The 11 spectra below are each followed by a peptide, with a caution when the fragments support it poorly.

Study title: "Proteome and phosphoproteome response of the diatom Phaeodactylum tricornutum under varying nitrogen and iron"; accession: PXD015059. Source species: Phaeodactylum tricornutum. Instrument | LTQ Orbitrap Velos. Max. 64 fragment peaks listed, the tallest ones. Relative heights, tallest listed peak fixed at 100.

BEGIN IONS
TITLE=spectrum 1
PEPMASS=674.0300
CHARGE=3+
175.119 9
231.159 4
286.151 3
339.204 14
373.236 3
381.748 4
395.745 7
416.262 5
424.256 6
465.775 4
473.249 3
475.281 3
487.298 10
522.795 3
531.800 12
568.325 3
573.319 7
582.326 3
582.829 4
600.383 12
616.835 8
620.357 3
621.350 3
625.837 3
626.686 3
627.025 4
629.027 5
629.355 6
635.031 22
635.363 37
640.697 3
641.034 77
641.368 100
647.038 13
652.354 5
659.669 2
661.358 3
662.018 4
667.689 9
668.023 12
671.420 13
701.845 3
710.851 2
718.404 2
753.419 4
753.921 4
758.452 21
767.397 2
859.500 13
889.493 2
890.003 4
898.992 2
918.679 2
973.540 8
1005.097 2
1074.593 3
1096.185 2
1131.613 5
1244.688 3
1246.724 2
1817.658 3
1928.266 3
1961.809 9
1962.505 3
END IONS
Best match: [+304.2054]-RFS[+79.9663]LGTNTSALALQR at M+1 0.99
Chemical formula: C77[13C]7H144N26[15N]O28P
Assigned peaks: 175.119 [y1] | 416.262 [y3] | 487.298 [y4] | 600.383 [y5] | 671.420 [y6] | 758.452 [y7] | 859.500 [y8] | 973.540 [y9] | 1074.593 [y10] | 1131.613 [y11] | 1244.688 [y12] | 231.159 [b1++] | 473.249 [b5++] | 286.151 [y2-NH3] | 339.204 [b3-H3PO4++] | 395.745 [b4-H3PO4++] | 424.256 [b5-H3PO4++] | 531.800 [b7-H3PO4++] | 582.326 [b8-H3PO4++] | 625.837 [b9-H3PO4++] | 661.358 [b10-H3PO4++] | 701.845 [b10-NH3++] | 753.419 [b12-H3PO4++] | 641.034 [precursor-H3PO4+++] | 667.689 [precursor-H2O+++] | 668.023 [precursor-NH3+++] | 582.829 [b8-H3PO4++ M+1] | 641.368 [precursor-H3PO4+++ M+1] | 753.921 [b12-H3PO4++ M+1]

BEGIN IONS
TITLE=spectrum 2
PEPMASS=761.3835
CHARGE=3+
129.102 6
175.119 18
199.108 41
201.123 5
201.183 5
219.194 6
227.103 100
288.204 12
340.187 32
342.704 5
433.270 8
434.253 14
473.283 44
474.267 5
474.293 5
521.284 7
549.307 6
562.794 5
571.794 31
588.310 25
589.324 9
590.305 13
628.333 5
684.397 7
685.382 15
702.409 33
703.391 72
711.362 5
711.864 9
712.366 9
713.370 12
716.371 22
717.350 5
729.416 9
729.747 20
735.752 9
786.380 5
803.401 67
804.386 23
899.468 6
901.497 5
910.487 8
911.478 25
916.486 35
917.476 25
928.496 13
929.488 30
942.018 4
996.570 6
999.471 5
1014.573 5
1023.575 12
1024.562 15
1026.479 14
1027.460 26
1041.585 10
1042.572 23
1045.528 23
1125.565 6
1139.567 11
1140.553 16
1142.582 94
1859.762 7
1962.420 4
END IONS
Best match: unidentified

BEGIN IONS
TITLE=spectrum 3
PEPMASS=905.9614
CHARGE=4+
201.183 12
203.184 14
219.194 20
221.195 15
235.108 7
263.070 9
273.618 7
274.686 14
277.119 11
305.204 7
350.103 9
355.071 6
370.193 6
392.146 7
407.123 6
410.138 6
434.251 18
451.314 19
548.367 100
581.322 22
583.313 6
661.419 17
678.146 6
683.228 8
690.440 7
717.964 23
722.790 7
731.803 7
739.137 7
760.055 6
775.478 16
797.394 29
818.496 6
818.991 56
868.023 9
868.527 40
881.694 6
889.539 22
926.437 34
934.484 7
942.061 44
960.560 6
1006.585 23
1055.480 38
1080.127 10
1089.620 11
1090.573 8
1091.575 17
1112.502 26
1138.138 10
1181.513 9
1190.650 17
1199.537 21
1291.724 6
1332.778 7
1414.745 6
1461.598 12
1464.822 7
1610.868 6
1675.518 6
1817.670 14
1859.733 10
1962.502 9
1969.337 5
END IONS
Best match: [+304.2054]-EFSEEEGSM[+15.9949]DFEFVSDIK[+304.2054]GGNIPK[+304.2054] at M+1 0.99
Chemical formula: C139[13C]21H247N36[15N]3O53S
Assigned peaks: 451.314 [y1] | 548.367 [y2] | 274.686 [y2++] | 889.539 [y6] | 661.419 [y7++] | 717.964 [y8++] | 818.991 [y10++] | 868.527 [y11++] | 942.061 [y12++] | 1006.585 [y13++] | 1080.127 [y14++] | 434.251 [b1] | 581.322 [b2] | 797.394 [b4] | 926.437 [b5] | 1055.480 [b6] | 1112.502 [b7] | 1199.537 [b8] | 1461.598 [b10] | 1181.513 [b8-H2O] | 235.108 [int(FS)] | 263.070 [int(M[+15.9949]D)] | 277.119 [int(FE)] | 350.103 [int(SM[+15.9949]D)] | 392.146 [int(DFE)] | 407.123 [int(GSM[+15.9949]D)] | 410.138 [int(M[+15.9949]DF)]

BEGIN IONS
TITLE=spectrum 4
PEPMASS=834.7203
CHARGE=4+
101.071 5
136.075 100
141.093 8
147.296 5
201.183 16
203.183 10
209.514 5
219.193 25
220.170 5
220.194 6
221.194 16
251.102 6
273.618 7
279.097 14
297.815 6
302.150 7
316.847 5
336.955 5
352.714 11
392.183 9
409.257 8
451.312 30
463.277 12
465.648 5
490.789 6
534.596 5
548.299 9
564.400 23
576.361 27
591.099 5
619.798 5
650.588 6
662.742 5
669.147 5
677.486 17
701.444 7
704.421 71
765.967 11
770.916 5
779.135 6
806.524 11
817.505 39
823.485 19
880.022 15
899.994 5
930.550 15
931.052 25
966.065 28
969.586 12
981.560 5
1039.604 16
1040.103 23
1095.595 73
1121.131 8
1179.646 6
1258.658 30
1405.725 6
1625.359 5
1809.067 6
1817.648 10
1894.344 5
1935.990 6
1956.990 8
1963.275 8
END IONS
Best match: [+304.2054]-TGIQIYN[+0.9840]YFATLDEK[+304.2054]YEILK[+304.2054] 0.90
Chemical formula: C135[13C]21H243N32[15N]3O44 | Precursor mass error: +1.6 ppm
Assigned peaks: 451.312 [y1] | 564.400 [y2] | 677.486 [y3] | 806.524 [y4] | 969.586 [y5] | 701.444 [y6++] | 765.967 [y7++] | 823.485 [y8++] | 880.022 [y9++] | 930.550 [y10++] | 966.065 [y11++] | 1039.604 [y12++] | 1121.131 [y13++] | 463.277 [b2] | 576.361 [b3] | 704.421 [b4] | 817.505 [b5] | 1095.595 [b7] | 1258.658 [b8] | 1405.725 [b9] | 251.102 [int(YN[+0.9840]-CO)] | 279.097 [int(YN[+0.9840])] | 392.183 [int(IYN[+0.9840])] | 101.071 [imm. Q] | 136.075 [imm. Y] | 931.052 [y10++ M+1] | 1040.103 [y12++ M+1]

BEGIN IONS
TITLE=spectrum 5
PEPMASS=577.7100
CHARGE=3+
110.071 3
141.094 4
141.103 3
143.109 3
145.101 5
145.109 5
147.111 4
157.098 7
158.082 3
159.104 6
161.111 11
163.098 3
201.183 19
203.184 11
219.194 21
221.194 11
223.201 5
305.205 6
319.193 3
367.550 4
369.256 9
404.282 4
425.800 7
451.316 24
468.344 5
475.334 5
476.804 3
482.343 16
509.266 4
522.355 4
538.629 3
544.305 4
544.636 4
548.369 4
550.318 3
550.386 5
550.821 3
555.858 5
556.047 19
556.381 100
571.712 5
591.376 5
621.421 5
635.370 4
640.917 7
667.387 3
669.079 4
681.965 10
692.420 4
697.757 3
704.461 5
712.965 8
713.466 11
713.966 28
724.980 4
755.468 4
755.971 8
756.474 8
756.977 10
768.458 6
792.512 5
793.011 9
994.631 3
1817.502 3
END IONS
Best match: [+304.2054]-K[+304.2054]LIM[+15.9949]AVK[+304.2054] 0.99
Chemical formula: C58[13C]21H143N18[15N]3O18S | Precursor mass error: -10.1 ppm
Assigned peaks: 451.316 [y1] | 550.386 [y2] | 621.421 [y3] | 768.458 [y4] | 994.631 [y6] | 369.256 [b1++] | 425.800 [b2++] | 482.343 [b3++] | 555.858 [b4++] | 591.376 [b5++] | 640.917 [b6++] | 704.461 [y4-CH4SO] | 556.381 [precursor-CH4SO+++] | 571.712 [precursor-H2O+++]

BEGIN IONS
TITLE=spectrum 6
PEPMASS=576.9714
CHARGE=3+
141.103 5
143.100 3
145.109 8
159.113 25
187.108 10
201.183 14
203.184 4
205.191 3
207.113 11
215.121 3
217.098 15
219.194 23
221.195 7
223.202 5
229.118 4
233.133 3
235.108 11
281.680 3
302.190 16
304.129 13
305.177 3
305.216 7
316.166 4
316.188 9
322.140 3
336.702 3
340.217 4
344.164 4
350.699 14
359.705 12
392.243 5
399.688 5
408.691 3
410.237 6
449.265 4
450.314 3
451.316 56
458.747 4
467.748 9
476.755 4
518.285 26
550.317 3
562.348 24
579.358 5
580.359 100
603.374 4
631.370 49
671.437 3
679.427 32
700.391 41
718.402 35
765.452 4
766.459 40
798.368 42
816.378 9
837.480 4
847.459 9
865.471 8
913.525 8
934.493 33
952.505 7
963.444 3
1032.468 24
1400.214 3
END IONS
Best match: [+304.2054]-SGS[+79.9663]ISFSVEK[+304.2054] 0.99
Chemical formula: C59[13C]14H122N17[15N]2O26P | Precursor mass error: -1.9 ppm
Assigned peaks: 451.316 [y1] | 580.359 [y2] | 679.427 [y3] | 340.217 [y3++] | 766.459 [y4] | 913.525 [y5] | 392.243 [b1] | 449.265 [b2] | 816.378 [b5] | 963.444 [b6] | 562.348 [y2-H2O] | 281.680 [y2-H2O++] | 518.285 [b3-H3PO4] | 631.370 [b4-H3PO4] | 718.402 [b5-H3PO4] | 798.368 [b5-H2O] | 865.471 [b6-H3PO4] | 952.505 [b7-H3PO4] | 1032.468 [b7-H2O] | 159.113 [int(SV-CO)] | 187.108 [int(SV)] | 207.113 [int(SF-CO)] | 217.098 [int(SF-H2O)] | 229.118 [int(VE)] | 235.108 [int(SF)] | 304.129 [int(SFS-H2O)] | 322.140 [int(SFS)] | 305.216 [intact tag]

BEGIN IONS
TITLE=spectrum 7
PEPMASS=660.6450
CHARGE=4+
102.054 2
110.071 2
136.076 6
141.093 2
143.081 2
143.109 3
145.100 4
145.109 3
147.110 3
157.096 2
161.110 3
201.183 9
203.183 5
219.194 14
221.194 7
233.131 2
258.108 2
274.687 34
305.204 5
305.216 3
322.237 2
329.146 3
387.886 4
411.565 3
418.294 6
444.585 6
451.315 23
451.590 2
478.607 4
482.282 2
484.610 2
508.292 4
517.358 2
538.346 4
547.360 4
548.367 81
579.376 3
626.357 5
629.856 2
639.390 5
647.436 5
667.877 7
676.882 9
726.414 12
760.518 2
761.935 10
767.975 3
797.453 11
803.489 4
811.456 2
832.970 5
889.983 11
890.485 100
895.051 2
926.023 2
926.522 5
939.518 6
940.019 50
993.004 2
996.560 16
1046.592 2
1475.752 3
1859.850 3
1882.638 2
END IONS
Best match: [+304.2054]-LNDDGK[+304.2054]TVAAADVLVPK[+304.2054] at M+1 0.99
Chemical formula: C96[13C]21H200N29[15N]3O35
Assigned peaks: 451.315 [y1] | 548.367 [y2] | 274.687 [y2++] | 647.436 [y3] | 760.518 [y4] | 418.294 [b1] | 626.357 [b6++] | 676.882 [b7++] | 726.414 [b8++] | 761.935 [b9++] | 797.453 [b10++] | 832.970 [b11++] | 890.485 [b12++] | 940.019 [b13++] | 996.560 [b14++] | 667.877 [b7-H2O++] | 143.081 [int(AA)] | 258.108 [int(AAD)] | 329.146 [int(AAAD)]

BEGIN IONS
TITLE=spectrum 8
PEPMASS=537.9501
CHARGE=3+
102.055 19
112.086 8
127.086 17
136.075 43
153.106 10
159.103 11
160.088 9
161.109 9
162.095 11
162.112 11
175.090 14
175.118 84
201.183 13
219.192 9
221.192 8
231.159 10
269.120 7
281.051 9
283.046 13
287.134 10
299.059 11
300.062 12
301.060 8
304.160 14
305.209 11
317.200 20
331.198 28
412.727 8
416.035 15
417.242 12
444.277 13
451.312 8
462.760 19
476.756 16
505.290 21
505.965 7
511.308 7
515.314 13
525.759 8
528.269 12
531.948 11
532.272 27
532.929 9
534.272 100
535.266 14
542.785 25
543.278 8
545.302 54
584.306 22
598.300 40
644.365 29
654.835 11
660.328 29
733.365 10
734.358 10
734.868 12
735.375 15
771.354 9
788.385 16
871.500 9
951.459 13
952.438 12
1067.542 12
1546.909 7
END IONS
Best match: [+304.2054]-RAEYQDQLER 0.99
Chemical formula: C61[13C]7H110N21[15N]O23 | Precursor mass error: -2.1 ppm
Assigned peaks: 175.118 [y1] | 304.160 [y2] | 417.242 [y3] | 545.302 [y4] | 660.328 [y5] | 788.385 [y6] | 951.459 [y7] | 231.159 [b1++] | 331.198 [b3++] | 412.727 [b4++] | 476.756 [b5++] | 1067.542 [b6] | 534.272 [b6++] | 598.300 [b7++] | 654.835 [b8++] | 287.134 [y2-NH3] | 528.269 [y4-NH3] | 771.354 [y6-NH3] | 515.314 [b2-NH3] | 644.365 [b3-NH3] | 525.759 [b6-NH3++] | 531.948 [precursor-H2O+++] | 532.272 [precursor-NH3+++] | 102.055 [imm. E] | 112.086 [imm. R-NH3] | 136.075 [imm. Y] | 305.209 [intact tag]

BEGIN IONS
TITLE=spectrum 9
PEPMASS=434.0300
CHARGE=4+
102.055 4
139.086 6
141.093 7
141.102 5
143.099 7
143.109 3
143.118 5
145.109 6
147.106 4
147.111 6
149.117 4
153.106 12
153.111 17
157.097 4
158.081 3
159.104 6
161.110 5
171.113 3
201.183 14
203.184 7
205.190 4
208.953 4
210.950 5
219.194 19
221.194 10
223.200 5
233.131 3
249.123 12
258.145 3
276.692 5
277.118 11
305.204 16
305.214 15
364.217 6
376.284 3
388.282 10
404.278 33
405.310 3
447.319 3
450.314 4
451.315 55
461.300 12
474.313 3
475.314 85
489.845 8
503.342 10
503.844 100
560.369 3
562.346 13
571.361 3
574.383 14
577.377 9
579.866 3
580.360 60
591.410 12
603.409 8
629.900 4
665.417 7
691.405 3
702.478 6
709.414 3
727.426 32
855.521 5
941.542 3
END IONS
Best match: [+304.2054]-VAVK[+304.2054]FEK[+304.2054] 0.99
Chemical formula: C60[13C]21H137N18[15N]3O19 | Precursor mass error: -6.1 ppm
Assigned peaks: 451.315 [y1] | 580.360 [y2] | 727.426 [y3] | 364.217 [y3++] | 629.900 [y5++] | 665.417 [y6++] | 404.278 [b1] | 475.314 [b2] | 574.383 [b3] | 503.844 [b4++] | 577.377 [b5++] | 562.346 [y2-H2O] | 709.414 [y3-H2O] | 571.361 [y4-H2O++] | 376.284 [a1] | 447.319 [a2] | 143.118 [int(AV-CO)] | 171.113 [int(AV)] | 249.123 [int(FE-CO)] | 277.118 [int(FE)] | 603.409 [int(AVK[+304.2054])] | 102.055 [imm. E] | 305.214 [intact tag]

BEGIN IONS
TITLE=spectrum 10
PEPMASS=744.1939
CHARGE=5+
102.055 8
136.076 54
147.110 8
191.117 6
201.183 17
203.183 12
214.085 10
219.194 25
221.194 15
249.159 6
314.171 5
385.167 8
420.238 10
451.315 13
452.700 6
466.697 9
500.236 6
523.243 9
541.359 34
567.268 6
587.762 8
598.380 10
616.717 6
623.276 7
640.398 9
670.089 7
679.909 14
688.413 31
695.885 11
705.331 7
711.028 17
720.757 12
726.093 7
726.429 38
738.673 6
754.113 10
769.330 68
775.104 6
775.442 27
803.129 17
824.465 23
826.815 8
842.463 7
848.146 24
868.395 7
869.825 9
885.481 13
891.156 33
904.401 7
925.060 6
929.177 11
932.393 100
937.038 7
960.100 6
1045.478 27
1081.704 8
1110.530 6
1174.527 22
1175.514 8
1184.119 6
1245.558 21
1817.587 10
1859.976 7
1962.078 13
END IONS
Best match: [+304.2054]-DM[+15.9949]SDYIEAFM[+15.9949]NGSAGK[+304.2054]YNPTK[+304.2054]K[+304.2054] at M+1 0.70 or [+304.2054]-DM[+15.9949]SDYIEAFM[+15.9949]N[+0.9840]GSAGK[+304.2054]YNPTK[+304.2054]K[+304.2054] 0.30
The 1 Da shift has two readings: isotope or deamidation.
Assigned peaks, taking the likeliest candidate: 451.315 [y1] | 1081.704 [y4] | 541.359 [y4++] | 598.380 [y5++] | 679.909 [y6++] | 616.717 [y8+++] | 960.100 [y9++] | 640.398 [y9+++] | 688.413 [y11+++] | 726.429 [y12+++] | 775.442 [y13+++] | 824.465 [y14+++] | 848.146 [y15+++] | 891.156 [y16+++] | 420.238 [b1] | 567.268 [b2] | 769.330 [b4] | 932.393 [b5] | 1045.478 [b6] | 1174.527 [b7] | 1245.558 [b8] | 705.331 [b4-CH4SO] | 868.395 [b5-CH4SO] | 1110.530 [b7-CH4SO] | 904.401 [a5] | 314.171 [int(IEA)] | 102.055 [imm. E] | 136.076 [imm. Y] | 1175.514 [b7 M+1]

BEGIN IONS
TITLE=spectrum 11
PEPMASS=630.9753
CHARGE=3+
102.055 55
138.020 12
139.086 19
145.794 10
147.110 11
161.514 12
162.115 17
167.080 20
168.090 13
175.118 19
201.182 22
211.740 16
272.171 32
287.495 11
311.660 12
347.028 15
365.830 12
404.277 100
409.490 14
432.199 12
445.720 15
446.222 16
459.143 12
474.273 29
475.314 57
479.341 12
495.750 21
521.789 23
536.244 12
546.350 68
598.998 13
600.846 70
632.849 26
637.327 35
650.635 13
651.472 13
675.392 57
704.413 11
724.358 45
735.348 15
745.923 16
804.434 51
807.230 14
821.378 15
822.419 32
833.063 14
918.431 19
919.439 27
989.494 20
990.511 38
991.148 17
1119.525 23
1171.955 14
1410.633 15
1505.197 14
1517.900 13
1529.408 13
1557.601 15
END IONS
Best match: [+304.2054]-VAAEEVS[+79.9663]PSYTTPR 0.98
Chemical formula: C72[13C]7H128N20[15N]O30P | Precursor mass error: -2.0 ppm
Assigned peaks: 175.118 [y1] | 272.171 [y2] | 637.327 [y5] | 724.358 [y6] | 404.277 [b1] | 475.314 [b2] | 546.350 [b3] | 675.392 [b4] | 804.434 [b5] | 445.720 [y8-H3PO4++] | 989.494 [y9-H3PO4] | 102.055 [imm. E] | 446.222 [y8-H3PO4++ M+1]